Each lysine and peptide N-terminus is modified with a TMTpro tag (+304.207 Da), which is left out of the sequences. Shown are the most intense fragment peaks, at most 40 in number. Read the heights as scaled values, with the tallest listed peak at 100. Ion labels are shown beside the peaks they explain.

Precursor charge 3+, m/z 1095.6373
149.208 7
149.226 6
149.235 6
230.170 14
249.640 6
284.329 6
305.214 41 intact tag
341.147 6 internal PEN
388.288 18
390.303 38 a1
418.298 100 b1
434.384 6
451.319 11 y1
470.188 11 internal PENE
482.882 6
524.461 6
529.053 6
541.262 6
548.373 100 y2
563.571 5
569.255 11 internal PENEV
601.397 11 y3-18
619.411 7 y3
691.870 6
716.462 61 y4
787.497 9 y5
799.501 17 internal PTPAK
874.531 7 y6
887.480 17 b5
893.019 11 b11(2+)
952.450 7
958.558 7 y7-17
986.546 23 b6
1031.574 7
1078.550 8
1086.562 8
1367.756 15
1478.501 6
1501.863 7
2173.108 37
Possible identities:
1) IPENEVPTPAKPVTDLTSAPAPK (probable, 90%)
Molecular formula: C130[13C]21H249N29[15N]6O44
From protein: Intersectin-1 (Itsn1, Q9Z0R4)
Residues: 797-819
Neutral mass: 3283.890 Da

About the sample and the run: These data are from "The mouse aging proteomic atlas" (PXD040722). Derived from Mus musculus. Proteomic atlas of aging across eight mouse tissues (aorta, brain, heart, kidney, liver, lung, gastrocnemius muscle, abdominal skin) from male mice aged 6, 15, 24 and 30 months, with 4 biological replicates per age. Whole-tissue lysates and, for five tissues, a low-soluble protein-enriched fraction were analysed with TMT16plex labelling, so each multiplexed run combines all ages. Sample conditions: strain: C57BL/6J; genotype: wild type; mixed in run: ages 6, 15, 24 and 30 months. The protease here was trypsin. Acquisition instrument: Orbitrap Fusion Lumos.